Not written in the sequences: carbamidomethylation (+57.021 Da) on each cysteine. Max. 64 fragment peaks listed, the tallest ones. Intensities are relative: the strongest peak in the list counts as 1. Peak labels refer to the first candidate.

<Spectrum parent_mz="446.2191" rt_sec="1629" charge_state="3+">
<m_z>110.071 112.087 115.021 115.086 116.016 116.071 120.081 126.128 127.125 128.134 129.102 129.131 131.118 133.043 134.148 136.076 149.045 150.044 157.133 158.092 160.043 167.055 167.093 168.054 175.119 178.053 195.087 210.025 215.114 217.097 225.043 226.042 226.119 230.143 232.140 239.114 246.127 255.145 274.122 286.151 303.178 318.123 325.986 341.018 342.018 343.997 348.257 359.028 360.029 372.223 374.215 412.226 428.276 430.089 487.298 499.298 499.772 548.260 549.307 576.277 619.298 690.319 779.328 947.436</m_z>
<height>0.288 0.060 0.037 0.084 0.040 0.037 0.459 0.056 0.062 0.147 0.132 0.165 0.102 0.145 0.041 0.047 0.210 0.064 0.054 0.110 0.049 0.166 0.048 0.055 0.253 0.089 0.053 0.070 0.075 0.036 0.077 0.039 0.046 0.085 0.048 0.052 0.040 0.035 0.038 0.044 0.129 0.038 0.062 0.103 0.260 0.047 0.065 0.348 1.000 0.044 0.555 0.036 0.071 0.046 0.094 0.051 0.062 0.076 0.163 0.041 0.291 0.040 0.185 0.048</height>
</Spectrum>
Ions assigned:
y1 +R: 175.119
y2 +G: 232.140
y3 +A: 303.178
y4 +A: 374.215
y5 +I: 487.298
y9: 947.436
b5: 576.277
b6 +N: 690.319
y1-NH3: 158.092
y2-NH3: 215.114
y3-NH3: 286.151
immonium R-NH3: 112.087
immonium F: 120.081
immonium C(cam): 133.043
Assignment: FNKGENCIAAGR
Conf.: 0.99
Alternatives: n/a
Molecular formula: C55H89N19O18S
Explained intensity: 28%
Bond coverage: 8 of 11
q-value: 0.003
Neutral mass: 1335.635 Da
Cleavage: one end was not made by the enzyme

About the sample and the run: The study's record names Acyrthosiphon pisum and Mus musculus. Experimental condition: material: tissue membrane protein fraction (pooled TMT mix of six tissues); tmt channels: kidney, heart, brain, liver, brown adipose tissue, white adipose tissue (2 replicates each), tissue mixture; extract: SDC-ACE enriched de-palmitoylated peptides; method: TMTpro labelling, high pH RP fractionation, Orbitrap Exploris 480, HCD; fraction: high pH fraction 02. Cleavage enzyme: trypsin. The method of fragmentation was HCD.